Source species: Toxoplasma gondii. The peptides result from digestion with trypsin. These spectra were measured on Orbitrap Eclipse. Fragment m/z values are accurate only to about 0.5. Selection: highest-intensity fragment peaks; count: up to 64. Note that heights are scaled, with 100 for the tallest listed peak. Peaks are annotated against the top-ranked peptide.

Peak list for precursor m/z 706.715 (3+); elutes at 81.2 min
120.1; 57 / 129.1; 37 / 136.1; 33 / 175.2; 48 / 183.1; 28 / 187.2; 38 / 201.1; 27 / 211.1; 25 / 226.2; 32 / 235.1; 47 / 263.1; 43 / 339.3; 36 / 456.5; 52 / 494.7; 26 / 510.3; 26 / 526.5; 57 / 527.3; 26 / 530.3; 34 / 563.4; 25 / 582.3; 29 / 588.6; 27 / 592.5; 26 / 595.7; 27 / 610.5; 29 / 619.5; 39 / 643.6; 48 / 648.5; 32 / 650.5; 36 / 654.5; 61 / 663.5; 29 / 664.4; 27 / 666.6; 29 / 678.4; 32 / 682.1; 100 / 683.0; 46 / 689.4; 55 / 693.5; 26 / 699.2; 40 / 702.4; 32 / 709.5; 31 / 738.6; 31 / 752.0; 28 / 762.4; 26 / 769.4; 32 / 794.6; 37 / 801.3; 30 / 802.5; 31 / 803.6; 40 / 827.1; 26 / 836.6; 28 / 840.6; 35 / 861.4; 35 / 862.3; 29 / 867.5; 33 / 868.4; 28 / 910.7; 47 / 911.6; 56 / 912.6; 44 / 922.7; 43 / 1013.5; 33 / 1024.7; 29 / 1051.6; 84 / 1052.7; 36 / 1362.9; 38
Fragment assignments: 175.2 y1; 654.5 y6; 769.4 y7; 840.6 y8; 911.6 y9; 456.5 y9 2+; 1024.7 y10; 1362.9 y13; 682.1 y13 2+; 738.6 y14 2+; 201.1 b2; 643.6 b6; 183.1 b2-H2O; 836.6 b8-NH3; 595.7 b11-H2O 2+; 666.6 b13-H2O 2+
Candidates:
  ISNAQELPQILAADAHALSR | 0.99
Calculated monoisotopic mass: 2117.1229 Da
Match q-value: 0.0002
Protein's organism: Toxoplasma gondii